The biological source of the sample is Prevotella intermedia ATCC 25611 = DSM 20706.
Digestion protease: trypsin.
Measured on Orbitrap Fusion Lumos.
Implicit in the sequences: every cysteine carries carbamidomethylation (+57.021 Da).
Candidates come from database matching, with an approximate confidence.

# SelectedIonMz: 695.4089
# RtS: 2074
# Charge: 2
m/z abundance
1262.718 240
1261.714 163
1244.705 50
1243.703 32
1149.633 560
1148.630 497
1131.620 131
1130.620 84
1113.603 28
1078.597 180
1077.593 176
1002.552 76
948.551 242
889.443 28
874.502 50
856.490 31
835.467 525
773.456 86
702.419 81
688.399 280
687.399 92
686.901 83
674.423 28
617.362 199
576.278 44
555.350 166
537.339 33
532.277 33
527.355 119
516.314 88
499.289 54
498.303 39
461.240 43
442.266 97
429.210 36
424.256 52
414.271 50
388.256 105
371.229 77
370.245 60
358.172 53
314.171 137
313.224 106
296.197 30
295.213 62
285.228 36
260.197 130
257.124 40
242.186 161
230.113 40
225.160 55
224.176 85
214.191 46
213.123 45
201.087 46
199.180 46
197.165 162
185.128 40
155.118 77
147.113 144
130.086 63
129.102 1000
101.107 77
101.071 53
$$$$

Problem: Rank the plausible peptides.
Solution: KLAEIFATQQLK
Estimated confidence: very strong

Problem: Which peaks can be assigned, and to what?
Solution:
- 101.071: imm. Q
- 101.107: a1+
- 129.102: y1-H2O+
- 130.086: y1-NH3+
- 147.113: y1+
- 185.128: internal LA
- 201.087: internal AE
- 214.191: a2+
- 224.176: b2-H2O+
- 225.160: b2-NH3+
- 230.113: internal TQ
- 242.186: b2+
- 257.124: internal QQ
- 260.197: y2+
- 285.228: a3+
- 295.213: b3-H2O+
- 296.197: b3-NH3+
- 313.224: b3+
- 314.171: internal LAE
- 358.172: internal TQQ
- 370.245: y3-H2O+
- 371.229: y3-NH3+
- 388.256: y3+
- 414.271: a4+
- 424.256: b4-H2O+
- 429.210: internal ATQQ
- 442.266: b4+
- 461.240: internal AEIF
- 498.303: y4-H2O+
- 499.289: y4-NH3+
- 516.314: y4+
- 527.355: a5+
- 537.339: b5-H2O+
- 555.350: b5+
- 617.362: y5+
- 674.423: a6+
- 686.901: prec-NH3++
- 687.399: prec-NH3++ 13C
- 688.399: y6+
- 702.419: b6+
- 773.456: b7+
- 835.467: y7+
- 856.490: b8-H2O+
- 874.502: b8+
- 948.551: y8+
- 1077.593: y9+
- 1078.597: y9+ 13C
- 1113.603: b10-NH3+
- 1130.620: b10+
- 1148.630: y10+
- 1149.633: y10+ 13C
- 1243.703: b11+
- 1261.714: y11+
- 1262.718: y11+ 13C

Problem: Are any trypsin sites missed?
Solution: Cleavage did not occur after K1; the total is 1.

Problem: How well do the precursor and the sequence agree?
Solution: Computed m/z 695.4087, giving +0.4 ppm error.